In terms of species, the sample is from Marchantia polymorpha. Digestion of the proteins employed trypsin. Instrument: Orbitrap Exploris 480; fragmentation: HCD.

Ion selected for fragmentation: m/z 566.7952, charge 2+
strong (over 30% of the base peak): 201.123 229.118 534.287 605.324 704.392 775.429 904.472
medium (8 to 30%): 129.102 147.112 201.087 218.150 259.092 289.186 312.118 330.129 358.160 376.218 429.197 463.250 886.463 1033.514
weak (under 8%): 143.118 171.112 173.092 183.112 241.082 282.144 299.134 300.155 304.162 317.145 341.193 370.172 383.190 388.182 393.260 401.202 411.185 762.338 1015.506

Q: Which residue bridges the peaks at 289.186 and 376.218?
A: With a residue mass of 87.032, serine (S) matches the gap of 87.032.

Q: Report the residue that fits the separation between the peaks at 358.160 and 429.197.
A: gap=71.037; residue=alanine (A); residue mass=71.037

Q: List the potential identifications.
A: VEEAVAASSAAK (prob. 0.99)

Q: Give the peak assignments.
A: 201.123 [a2]; 605.324 [y7]; 229.118 [b2]; 904.472 [y10]; 704.392 [y8]; 775.429 [y9]; 534.287 [y6]; 358.160 [b3]; 463.250 [y5]; 429.197 [b4]; 376.218 [y4]; 330.129 [internal EEA]; 1033.514 [y11]; 218.150 [y2]; 201.087 [internal EA]; 259.092 [internal EE]; 289.186 [y3]; 312.118 [internal EEA-H2O]; 147.112 [y1]; 129.102 [y1-H2O]; 886.463 [y10-H2O]; 411.185 [b4-H2O]; 300.155 [internal EAV]; 171.112 [internal AV]; 317.145 [internal AASS]; 241.082 [internal EE-H2O]; 282.144 [internal EAV-H2O]; 173.092 [internal EA-CO]; 401.202 [a4]; 1015.506 [y11-H2O]; 143.118 [internal AV-CO]